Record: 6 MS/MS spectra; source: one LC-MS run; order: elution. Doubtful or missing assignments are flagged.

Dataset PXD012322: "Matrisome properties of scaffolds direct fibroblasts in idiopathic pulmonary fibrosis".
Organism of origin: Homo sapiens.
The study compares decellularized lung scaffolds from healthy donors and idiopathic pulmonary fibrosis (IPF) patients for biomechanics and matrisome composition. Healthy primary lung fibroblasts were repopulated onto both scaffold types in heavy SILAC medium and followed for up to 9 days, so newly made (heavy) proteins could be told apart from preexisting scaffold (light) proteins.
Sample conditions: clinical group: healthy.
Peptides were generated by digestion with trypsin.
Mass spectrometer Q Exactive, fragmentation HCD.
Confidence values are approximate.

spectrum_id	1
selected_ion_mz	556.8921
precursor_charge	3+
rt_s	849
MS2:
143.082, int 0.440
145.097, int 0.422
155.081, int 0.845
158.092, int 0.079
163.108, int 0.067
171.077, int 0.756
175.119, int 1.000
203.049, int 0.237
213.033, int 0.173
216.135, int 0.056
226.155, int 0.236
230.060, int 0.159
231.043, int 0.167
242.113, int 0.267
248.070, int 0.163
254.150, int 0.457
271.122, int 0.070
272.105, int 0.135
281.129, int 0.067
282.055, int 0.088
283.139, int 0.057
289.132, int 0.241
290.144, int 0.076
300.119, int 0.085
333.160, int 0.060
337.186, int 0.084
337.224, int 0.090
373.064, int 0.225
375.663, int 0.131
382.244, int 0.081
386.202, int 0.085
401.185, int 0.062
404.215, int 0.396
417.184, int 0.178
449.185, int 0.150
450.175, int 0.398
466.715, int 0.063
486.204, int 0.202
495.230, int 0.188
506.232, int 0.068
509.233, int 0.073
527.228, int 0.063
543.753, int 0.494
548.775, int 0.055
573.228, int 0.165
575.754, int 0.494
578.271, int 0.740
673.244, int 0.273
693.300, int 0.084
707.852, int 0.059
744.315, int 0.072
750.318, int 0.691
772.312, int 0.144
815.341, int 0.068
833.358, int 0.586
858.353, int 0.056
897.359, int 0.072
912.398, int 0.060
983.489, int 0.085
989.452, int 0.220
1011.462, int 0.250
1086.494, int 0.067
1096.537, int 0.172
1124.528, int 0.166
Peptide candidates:
- C[Pyro-carbamidomethyl]SC[Carbamidomethyl]KPGVM[Oxidation]GDKC[Carbamidomethyl]DR 0.75
Peak identities:
ion	m/z
y1-17	158.092
y1	175.119
a2	203.049
b2-18	213.033
b2	231.043
internal PGV	254.150
y4-17^2	281.129
y2	290.144
b3-18	373.064
y6^2	375.663
internal KPGV	382.244
internal PGVM[Oxidation]	401.185
y7-64^2	417.184
y7^2	449.185
y3	450.175
y9-64^2	495.230
y9^2	527.228
y10-64^2	543.753
y10^2	575.754
y4	578.271
b6	673.244
y5	693.300
a7	744.315
y6	750.318
b7	772.312
y7-64	833.358
y7	897.359
y9-64	989.452
y10-64	1086.494

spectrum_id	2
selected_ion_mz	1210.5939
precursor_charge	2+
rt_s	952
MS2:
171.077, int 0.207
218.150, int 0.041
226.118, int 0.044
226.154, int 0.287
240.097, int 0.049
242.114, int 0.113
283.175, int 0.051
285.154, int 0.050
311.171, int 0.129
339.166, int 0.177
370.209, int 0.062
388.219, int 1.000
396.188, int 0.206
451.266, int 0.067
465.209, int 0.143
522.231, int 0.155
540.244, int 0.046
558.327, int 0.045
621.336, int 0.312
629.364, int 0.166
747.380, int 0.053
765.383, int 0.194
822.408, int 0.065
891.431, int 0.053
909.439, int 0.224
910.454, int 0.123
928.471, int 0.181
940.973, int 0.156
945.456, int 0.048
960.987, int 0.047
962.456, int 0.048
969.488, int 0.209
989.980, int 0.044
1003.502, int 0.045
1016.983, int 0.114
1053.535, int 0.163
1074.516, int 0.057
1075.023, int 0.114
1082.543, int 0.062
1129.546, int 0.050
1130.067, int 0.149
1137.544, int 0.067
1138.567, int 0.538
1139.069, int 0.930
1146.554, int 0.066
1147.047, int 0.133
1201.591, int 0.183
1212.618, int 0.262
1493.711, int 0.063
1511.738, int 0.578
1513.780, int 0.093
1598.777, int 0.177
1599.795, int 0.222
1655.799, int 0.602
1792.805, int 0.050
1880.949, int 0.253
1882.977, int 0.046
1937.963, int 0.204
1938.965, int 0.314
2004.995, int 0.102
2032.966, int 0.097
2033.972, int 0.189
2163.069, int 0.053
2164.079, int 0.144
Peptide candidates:
- GSP[Oxidation]GPAGPKGSP[Oxidation]GEAGRP[Oxidation]GEAGLP[Oxidation]GAK 0.75
Peak identities:
ion	m/z
internal P[Oxidation]G	171.077
y2	218.150
internal GPA	226.118
internal PK	226.154
b3-18	240.097
internal P[Oxidation]GA	242.114
internal GPK	283.175
internal P[Oxidation]GPA	339.166
y4-18	370.209
y4	388.219
internal P[Oxidation]GPAG	396.188
internal PAGPK	451.266
b6-18	465.209
b7-18	522.231
b7	540.244
y6	558.327
y7	629.364
b9-18	747.380
b9	765.383
b10	822.408
b11-18	891.431
b11	909.439
y10-18	910.454
y10	928.471
y20^2	940.973
y21-17^2	960.987
y21^2	969.488
b23^2	1016.983
y23^2	1053.535
y25-18^2	1129.546
y25-17^2	1130.067
b26^2	1137.544
y25^2	1138.567
y25^2 isotope	1139.069
p-18^2	1201.591
y13	1212.618
y16-18	1493.711
y16	1511.738
y17	1598.777
y18	1655.799
y20	1880.949
y21	1937.963
y21 isotope	1938.965
b23	2032.966
b23 isotope	2033.972
y24	2163.069

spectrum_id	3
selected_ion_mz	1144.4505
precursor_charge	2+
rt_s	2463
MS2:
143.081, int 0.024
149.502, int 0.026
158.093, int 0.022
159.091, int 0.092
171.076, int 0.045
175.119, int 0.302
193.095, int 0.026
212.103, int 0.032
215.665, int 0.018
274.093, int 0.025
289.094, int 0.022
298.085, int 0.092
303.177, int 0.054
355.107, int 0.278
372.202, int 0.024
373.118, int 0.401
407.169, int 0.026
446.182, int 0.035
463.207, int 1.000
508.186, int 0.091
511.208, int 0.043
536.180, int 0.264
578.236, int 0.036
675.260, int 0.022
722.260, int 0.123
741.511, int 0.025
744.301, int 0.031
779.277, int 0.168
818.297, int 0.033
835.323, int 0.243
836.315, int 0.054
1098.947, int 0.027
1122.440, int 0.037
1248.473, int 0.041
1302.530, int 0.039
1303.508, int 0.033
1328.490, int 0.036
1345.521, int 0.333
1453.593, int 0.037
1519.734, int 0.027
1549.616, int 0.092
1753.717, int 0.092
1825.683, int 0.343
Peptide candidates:
- C[Pyro-carbamidomethyl]ATGYWGFPNC[Carbamidomethyl]RPC[Carbamidomethyl]DC[Carbamidomethyl]GAR 0.70
Peak identities:
ion	m/z
y1-17	158.093
Imm-W	159.091
y1	175.119
internal PN	212.103
internal C[Carbamidomethyl]GA	289.094
b3-18	298.085
y3	303.177
b4-18	355.107
b4	373.118
internal GYW	407.169
y4-17	446.182
y4	463.207
a5	508.186
b5	536.180
y5	578.236
b6	722.260
b7	779.277
y7-17	818.297
y7	835.323
y10-17	1248.473
y11-17	1345.521
y13-17	1549.616
b15	1825.683

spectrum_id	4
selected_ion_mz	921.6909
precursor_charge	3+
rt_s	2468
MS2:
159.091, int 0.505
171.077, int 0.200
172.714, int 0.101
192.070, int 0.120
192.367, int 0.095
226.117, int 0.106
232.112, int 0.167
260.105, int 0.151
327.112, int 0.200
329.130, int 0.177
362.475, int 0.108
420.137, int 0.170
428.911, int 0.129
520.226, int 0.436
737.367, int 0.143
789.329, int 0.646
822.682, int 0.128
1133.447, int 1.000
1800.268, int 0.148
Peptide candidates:
- C[Carbamidomethyl]VC[Carbamidomethyl]FPGYTGPSC[Carbamidomethyl]GWPSC[Carbamidomethyl]PGDC[Carbamidomethyl]QGR isolated at M+1 0.60
Peak identities:
ion	m/z
Imm-W	159.091
a2	232.112
b2	260.105
b3	420.137
y4	520.226
y7	789.329
y10	1133.447

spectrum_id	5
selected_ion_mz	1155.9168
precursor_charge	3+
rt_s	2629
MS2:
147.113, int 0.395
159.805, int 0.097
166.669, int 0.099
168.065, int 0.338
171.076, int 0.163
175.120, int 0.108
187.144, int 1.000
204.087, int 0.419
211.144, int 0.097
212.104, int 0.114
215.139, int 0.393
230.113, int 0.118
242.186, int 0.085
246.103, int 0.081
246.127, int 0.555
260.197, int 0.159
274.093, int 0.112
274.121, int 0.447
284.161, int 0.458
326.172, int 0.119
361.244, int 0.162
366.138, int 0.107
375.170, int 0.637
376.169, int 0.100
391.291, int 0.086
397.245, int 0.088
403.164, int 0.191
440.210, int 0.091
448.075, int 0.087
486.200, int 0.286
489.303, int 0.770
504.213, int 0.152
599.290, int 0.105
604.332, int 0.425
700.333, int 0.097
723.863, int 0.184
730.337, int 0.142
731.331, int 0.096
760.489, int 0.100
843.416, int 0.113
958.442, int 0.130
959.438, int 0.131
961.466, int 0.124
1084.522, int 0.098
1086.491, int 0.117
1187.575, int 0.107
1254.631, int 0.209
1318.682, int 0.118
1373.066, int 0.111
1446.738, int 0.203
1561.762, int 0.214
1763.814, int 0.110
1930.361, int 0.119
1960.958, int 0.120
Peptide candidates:
- TIC[Carbamidomethyl]IETIKGTC[Carbamidomethyl]WQTVIDGRC[Carbamidomethyl]EININ[Deamidated]GATLK 0.85
Peak identities:
ion	m/z
y1	147.113
a2	187.144
internal QT-18	212.104
b2	215.139
internal QT	230.113
y2-18	242.186
internal IC[Carbamidomethyl]-28	246.127
y2	260.197
internal IC[Carbamidomethyl]	274.121
y3	361.244
b3	375.170
internal C[Carbamidomethyl]IE	403.164
y5	489.303
internal C[Carbamidomethyl]IET	504.213
b5-18	599.290
y6	604.332
b6-18	700.333
y13	1446.738
y14	1561.762

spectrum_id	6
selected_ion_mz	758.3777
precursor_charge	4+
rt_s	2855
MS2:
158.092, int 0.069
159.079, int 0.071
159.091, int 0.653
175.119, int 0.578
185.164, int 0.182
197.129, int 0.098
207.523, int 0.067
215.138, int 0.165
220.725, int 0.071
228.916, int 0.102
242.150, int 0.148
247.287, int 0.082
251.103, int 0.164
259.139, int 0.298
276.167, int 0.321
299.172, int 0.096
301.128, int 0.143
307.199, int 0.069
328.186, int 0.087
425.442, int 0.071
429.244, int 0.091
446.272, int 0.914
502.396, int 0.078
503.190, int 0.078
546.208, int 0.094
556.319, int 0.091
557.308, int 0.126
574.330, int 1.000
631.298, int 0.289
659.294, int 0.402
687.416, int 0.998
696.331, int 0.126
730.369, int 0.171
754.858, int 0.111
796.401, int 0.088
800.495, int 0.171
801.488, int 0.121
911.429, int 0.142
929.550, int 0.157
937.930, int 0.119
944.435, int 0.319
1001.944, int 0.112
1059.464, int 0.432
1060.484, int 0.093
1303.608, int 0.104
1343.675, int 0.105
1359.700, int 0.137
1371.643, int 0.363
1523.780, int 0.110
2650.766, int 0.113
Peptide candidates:
- C[Carbamidomethyl]DRNLVWN[Deamidated]AGALHYSDEVEIIQGLTR 0.98
Peak identities:
ion	m/z
y1-17	158.092
Imm-W	159.091
y1	175.119
internal LT-18	197.129
internal LT	215.138
internal IQ	242.150
internal YS	251.103
y2-17	259.139
y2	276.167
internal IQG	299.172
internal HY	301.128
y4-17	429.244
y4	446.272
internal HYSD	503.190
b4	546.208
y5-18	556.319
y5-17	557.308
y5	574.330
a5	631.298
b5	659.294
y6	687.416
b13^2	754.858
y7	800.495
y8	929.550
b7	944.435
b17^2	1001.944
b8	1059.464
y12	1359.700
b12	1371.643